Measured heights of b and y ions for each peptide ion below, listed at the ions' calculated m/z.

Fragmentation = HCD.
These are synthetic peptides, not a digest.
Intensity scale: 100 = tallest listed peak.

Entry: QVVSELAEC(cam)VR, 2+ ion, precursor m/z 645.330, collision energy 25
175.119:12 <y1>, 228.134:53 <b2>, 274.187:5 <y2>, 327.203:22 <b3>, 374.195:2 <y6(2+)>,
414.235:4 <b4>, 434.218:20 <y3>, 438.716:2 <y7(2+)>, 482.232:9 <y8(2+)>, 531.766:10 <y9(2+)>,
543.277:6 <b5>, 563.261:39 <y4>, 581.300:1 <y10(2+)>, 634.298:86 <y5>, 656.361:6 <b6>,
727.398:3 <b7>, 747.382:61 <y6>, 856.441:2 <b8>, 876.424:27 <y7>, 963.456:91 <y8>,
1062.525:100 <y9>, 1115.540:1 <b10>, 1161.593:4 <y10>

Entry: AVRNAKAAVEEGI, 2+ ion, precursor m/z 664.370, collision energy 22
132.102:2 <y1>, 171.113:3 <b2>, 189.123:6 <y2>, 318.166:7 <y3>, 327.214:5 <b3>,
441.269:9 <b9(2+)>, 447.209:20 <y4>, 505.791:32 <b10(2+)>, 512.294:7 <b5>, 546.277:9 <y5>,
570.312:100 <b11(2+)>, 598.823:46 <b12(2+)>, 617.314:7 <y6>, 640.389:23 <b6>, 688.351:9 <y7>,
711.426:11 <b7>, 782.463:12 <b8>, 881.532:34 <b9>, 1010.574:12 <b10>

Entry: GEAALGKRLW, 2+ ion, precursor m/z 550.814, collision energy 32
187.071:41 <b2>, 205.097:6 <y1>, 258.108:56 <b3>, 314.177:1 <b7(2+)>, 318.181:2 <y2>,
329.146:30 <b4>, 330.203:3 <y5(2+)>, 386.745:17 <y6(2+)>, 392.227:4 <b8(2+)>, 422.264:25 <y7(2+)>,
442.230:4 <b5>, 448.769:4 <b9(2+)>, 457.782:55 <y8(2+)>, 474.282:9 <y3>, 499.251:1 <b6>,
522.303:6 <y9(2+)>, 602.377:12 <y4>, 659.399:100 <y5>, 772.483:54 <y6>, 783.447:3 <b8>,
843.520:26 <y7>, 914.557:23 <y8>

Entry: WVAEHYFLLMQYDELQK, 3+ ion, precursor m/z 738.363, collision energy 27
147.113:15 <y1>, 275.171:7 <y2>, 286.155:17 <b2>, 388.255:9 <y3>, 462.227:8 <y7(2+)>,
517.298:18 <y4>, 523.758:6 <b8(2+)>, 527.747:17 <y8(2+)>, 580.300:17 <b9(2+)>, 632.325:46 <y5>,
709.850:22 <b11(2+)>, 795.388:100 <y6>, 923.447:85 <y7>, 933.425:31 <b7>, 964.467:61 <y15(2+)>,
1014.001:13 <y16(2+)>, 1046.509:90 <b8>, 1054.487:94 <y8>, 1159.594:87 <b9>, 1167.571:26 <y9>,
1280.656:5 <y10>, 1290.634:17 <b10>

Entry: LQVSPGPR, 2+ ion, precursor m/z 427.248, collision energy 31
175.119:6 <y1>, 213.627:5 <y4(2+)>, 242.150:53 <b2>, 257.143:2 <y5(2+)>, 272.172:2 <y2>,
329.193:2 <y3>, 341.218:4 <b3>, 426.246:25 <y4>, 513.278:45 <y5>, 612.346:100 <y6>,
740.405:12 <y7>

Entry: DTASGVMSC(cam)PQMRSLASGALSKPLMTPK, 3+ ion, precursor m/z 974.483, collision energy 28
147.113:19 <y1>, 217.082:26 <b2>, 244.166:39 <y2>, 288.119:21 <b3>, 345.213:11 <y3>,
432.173:14 <b5>, 531.241:32 <b6>, 686.391:31 <y6>, 901.518:28 <y8>, 1007.053:61 <y19(2+)>,
1087.068:28 <y20(2+)>, 1130.584:79 <y21(2+)>, 1142.660:13 <y11>, 1196.104:100 <y22(2+)>, 1245.639:16 <y23(2+)>,
1274.149:41 <y24(2+)>, 1317.665:43 <y25(2+)>, 1353.184:18 <y26(2+)>